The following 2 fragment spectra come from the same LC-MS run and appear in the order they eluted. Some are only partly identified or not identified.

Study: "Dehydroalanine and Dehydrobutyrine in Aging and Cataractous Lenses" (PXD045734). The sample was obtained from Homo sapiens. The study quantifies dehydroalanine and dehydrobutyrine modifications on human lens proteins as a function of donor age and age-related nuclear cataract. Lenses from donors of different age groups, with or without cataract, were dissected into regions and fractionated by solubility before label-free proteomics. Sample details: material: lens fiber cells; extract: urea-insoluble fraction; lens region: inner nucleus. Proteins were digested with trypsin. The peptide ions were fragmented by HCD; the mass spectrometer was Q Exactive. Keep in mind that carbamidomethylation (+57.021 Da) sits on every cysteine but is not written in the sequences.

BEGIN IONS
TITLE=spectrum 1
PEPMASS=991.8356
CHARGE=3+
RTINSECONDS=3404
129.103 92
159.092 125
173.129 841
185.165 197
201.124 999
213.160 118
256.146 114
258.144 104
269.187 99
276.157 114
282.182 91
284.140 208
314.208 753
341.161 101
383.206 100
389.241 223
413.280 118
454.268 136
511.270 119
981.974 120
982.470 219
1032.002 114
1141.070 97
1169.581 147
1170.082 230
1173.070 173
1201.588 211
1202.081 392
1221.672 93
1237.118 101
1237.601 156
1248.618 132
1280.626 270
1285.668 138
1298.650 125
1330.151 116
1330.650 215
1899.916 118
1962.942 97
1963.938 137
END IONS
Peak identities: 276.157 is y2 +EK, 389.241 is y3 +L, 1285.668 is y10, 1962.942 is y16, 981.974 is y16++, 1173.070 is y19++ +PWV, 1201.588 is y20++ +G, 1237.118 is y21++ +A, 1280.626 is y22++ +S, 1330.151 is y23++ +V, 201.124 is b2 +SI, 314.208 is b3 +I, 413.280 is b4 +V, 129.103 is y1-H2O, 258.144 is y2-H2O, 1221.672 is y10-CH4SO, 1141.070 is y19-CH4SO++, 1169.581 is y20-CH4SO++, 1248.618 is y22-CH4SO++, 173.129 is a2, 185.165 is internal IV-CO, 213.160 is internal IV, 256.146 is internal PW-CO, 284.140 is internal PW, 341.161 is internal GPW, 159.092 is W immonium, 982.470 is y16++ 13C, 1170.082 is y20-CH4SO++ 13C, 1202.081 is y20++ 13C, 1330.650 is y23++ 13C, 1963.938 is y16 13C
Sequence: SIIVSAGPWVAFEQSN(deam)FRGEM(ox)FILEK picked at isotope +1 0.80 / SIIVSAGPWVAFEQ(deam)SNFRGEM(ox)FILEK picked at isotope +1 0.05
Taxon: Homo sapiens

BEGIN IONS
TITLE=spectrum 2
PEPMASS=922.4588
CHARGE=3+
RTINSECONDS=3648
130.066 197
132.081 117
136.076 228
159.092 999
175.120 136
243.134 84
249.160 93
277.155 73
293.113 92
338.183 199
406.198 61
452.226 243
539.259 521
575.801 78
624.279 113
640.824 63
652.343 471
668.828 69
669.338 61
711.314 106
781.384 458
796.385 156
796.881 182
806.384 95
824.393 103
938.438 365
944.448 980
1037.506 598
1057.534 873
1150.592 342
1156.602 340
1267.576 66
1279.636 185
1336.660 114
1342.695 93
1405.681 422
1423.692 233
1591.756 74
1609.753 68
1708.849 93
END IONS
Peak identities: 175.120 is y1 +R, 338.183 is y2 +Y, 452.226 is y3 +N, 539.259 is y4 +S, 652.343 is y5 +L, 781.384 is y6 +E, 944.448 is y7 +Y, 1057.534 is y8 +L, 1156.602 is y9 +V, 624.279 is b5, 711.314 is b6 +S, 824.393 is b7 +L, 938.438 is b8 +N, 1037.506 is b9 +V, 1150.592 is b10 +L, 575.801 is b10++, 1279.636 is b11 +E, 1336.660 is b12 +G, 668.828 is b12++, 1423.692 is b13 +S, 1708.849 is b15 +WV, 806.384 is b7-H2O, 1405.681 is b13-H2O, 1591.756 is b14-H2O, 796.385 is b14-H2O++, 796.881 is b14-NH3++, 243.134 is internal EI, 249.160 is internal LY-CO, 277.155 is internal LY, 293.113 is internal YE, 406.198 is internal LYE, 136.076 is Y immonium, 159.092 is W immonium
Sequence: FN(-nh3)EIHSLNVLEGSWVLYELSNYR 0.70